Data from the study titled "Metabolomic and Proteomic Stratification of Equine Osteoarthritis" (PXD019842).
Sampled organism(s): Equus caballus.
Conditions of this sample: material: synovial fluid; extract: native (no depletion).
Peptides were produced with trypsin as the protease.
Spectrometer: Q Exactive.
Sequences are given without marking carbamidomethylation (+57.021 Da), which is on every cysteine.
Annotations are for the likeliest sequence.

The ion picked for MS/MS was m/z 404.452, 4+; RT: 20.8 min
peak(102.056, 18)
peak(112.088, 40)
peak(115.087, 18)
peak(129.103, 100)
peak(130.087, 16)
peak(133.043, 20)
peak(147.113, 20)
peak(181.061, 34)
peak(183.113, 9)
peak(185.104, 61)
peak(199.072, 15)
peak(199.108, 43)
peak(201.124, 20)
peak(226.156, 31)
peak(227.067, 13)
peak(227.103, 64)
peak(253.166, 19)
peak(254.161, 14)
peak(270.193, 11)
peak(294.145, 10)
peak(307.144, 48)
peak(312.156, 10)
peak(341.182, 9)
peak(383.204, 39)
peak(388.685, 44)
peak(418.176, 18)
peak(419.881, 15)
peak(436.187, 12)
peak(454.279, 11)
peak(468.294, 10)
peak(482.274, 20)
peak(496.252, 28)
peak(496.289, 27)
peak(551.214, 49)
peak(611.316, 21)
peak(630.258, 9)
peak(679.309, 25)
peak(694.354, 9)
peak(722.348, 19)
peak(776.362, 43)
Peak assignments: 102.056 [a1], 112.088 [imm(R-NH3)], 129.103 [y1-H2O], 130.087 [y1-NH3], 133.043 [imm(C(cam))], 147.113 [y1], 199.108 [internal PE-CO], 226.156 [internal PK], 227.067 [b2-H2O], 227.103 [internal PE], 254.161 [internal RP], 270.193 [internal IR], 307.144 [y2], 341.182 [internal PKD], 383.204 [internal RPE], 388.685 [y6++], 418.176 [y3-H2O], 419.881 [y10+++], 436.187 [y3], 482.274 [internal DIRP], 496.252 [b4-H2O], 496.289 [internal IRPE], 551.214 [y4], 611.316 [b5], 630.258 [internal PKDEC], 679.309 [y5], 722.348 [b6-H2O], 776.362 [y6]
Leading candidate: EDIRPEVPKDECK - confident
Modifications: only the fixed ones; Formula: C67H111N19O25S; Calculated monoisotopic mass: 1613.7719 Da; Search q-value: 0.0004; Stretches of unproven order: E1-I3, R4-P5, E6-V7